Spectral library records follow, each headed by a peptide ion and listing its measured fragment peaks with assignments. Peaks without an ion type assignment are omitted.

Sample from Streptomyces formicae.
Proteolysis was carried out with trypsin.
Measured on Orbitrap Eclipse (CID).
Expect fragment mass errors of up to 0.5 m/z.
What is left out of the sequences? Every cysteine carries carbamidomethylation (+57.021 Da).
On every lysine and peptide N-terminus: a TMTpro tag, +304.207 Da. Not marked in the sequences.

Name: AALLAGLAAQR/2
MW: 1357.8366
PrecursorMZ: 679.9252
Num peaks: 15
376.34 49 b1
447.30 43 b2
560.35 77 b3
615.29 52 y6
670.78 99 prec-H2O++
673.58 44 b4
686.38 53 y7
744.48 39 b5
799.50 64 y8
912.58 46 y9
914.57 37 b7
983.59 100 y10
985.49 21 b8
1056.70 38 b9
1184.71 30 b10
Probability: 0.99

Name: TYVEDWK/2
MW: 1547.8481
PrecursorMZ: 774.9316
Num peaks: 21
406.22 10 b1
451.36 16 y1
452.32 2 y1 isotope
551.24 6 b2-H2O
569.35 13 b2
637.38 89 y2
640.32 3 a3
668.39 20 b3
752.41 16 y3
765.95 35 prec-H2O++
797.40 15 b4
881.43 23 y4
882.37 2 y4 isotope
894.43 2 b5-H2O
912.44 100 b5
913.41 10 b5 isotope
980.52 17 y5
1098.48 15 b6
1099.54 3 b6 isotope
1143.58 23 y6
1144.57 4 y6 isotope
Probability: 0.99